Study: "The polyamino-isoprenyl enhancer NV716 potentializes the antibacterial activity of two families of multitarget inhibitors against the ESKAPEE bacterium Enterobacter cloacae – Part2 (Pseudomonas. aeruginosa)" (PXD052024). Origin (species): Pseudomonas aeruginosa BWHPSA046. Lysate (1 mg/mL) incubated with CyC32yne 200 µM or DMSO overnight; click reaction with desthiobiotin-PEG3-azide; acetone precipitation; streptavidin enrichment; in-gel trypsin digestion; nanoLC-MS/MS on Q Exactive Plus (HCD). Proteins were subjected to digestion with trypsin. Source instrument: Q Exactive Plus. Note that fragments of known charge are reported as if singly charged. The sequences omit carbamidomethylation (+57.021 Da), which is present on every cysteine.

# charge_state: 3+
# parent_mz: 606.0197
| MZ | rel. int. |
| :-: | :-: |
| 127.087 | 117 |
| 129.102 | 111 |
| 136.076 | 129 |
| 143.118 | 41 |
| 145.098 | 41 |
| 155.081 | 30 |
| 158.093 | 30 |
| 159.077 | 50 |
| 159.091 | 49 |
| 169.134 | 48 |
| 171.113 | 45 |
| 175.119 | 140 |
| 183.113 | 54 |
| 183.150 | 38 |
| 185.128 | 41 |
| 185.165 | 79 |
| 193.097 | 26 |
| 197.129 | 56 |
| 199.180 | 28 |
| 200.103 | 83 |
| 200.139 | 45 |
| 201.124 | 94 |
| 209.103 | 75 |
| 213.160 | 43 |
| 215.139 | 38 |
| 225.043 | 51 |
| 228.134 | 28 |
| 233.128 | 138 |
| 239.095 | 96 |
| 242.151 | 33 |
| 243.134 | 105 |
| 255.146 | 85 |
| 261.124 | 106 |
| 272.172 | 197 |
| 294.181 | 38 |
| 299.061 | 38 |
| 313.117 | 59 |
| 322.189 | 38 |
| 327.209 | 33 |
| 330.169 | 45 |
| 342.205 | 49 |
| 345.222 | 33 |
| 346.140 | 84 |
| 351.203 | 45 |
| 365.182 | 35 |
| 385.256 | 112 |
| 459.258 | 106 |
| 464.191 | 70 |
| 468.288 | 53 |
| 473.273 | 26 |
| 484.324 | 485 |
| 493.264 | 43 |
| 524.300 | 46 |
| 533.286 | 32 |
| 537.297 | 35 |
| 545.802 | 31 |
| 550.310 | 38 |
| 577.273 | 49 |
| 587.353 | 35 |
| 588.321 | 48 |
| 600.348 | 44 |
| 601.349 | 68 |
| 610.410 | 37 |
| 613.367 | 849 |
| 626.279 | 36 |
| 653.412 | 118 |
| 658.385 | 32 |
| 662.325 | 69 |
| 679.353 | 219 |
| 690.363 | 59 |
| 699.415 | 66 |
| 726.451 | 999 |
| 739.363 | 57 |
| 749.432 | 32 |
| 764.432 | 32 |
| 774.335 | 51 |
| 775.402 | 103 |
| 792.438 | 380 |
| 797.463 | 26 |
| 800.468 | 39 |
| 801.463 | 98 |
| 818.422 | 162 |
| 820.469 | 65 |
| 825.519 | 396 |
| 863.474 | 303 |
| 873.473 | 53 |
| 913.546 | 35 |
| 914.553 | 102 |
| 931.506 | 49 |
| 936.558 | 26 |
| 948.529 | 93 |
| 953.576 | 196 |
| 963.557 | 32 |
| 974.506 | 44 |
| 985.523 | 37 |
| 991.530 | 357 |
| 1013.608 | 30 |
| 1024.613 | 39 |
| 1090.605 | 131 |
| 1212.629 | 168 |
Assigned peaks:
175.119 → y1 +R
272.172 → y2 +P
385.256 → y3 +L
484.324 → y4 +V
613.367 → y5 +E
726.451 → y6 +L
825.519 → y7 +V
953.576 → y8 +Q
1024.613 → y9 +A
209.103 → b2 +AH
322.189 → b3 +L
550.310 → b5 +GK(+43.01)
679.353 → b6 +E
792.438 → b7 +L
863.474 → b8 +A
991.530 → b9 +Q
1090.605 → b10 +V
545.802 → b10 2+
158.093 → y1-NH3
255.146 → y2-NH3
936.558 → y8-NH3
468.288 → y8-H2O 2+
533.286 → b5-NH3
662.325 → b6-NH3
775.402 → b7-NH3
974.506 → b9-NH3
764.432 → b14-NH3 2+
600.348 → precursor-NH3 3+
143.118 → int LG-CO
171.113 → int LG
185.128 → int LA
185.165 → int VL-CO
200.103 → int AQ
200.139 → int QV-CO
213.160 → int VL
215.139 → int EL-CO
228.134 → int QV
243.134 → int EL
342.205 → int VLE
Suggested sequence: AHLGK(+43.01)ELAQVLEVLPR (90%)
Modifications: carbamylation on K5 | Chemical formula: C81H138N24O23 | Monoisotopic mass: 1815.0367 Da | Error: +0.3 ppm | Explained intensity: 62% | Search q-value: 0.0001 | Neutral mass: 1815.037 Da | Order not shown by the fragments: A1-H2, G4-K5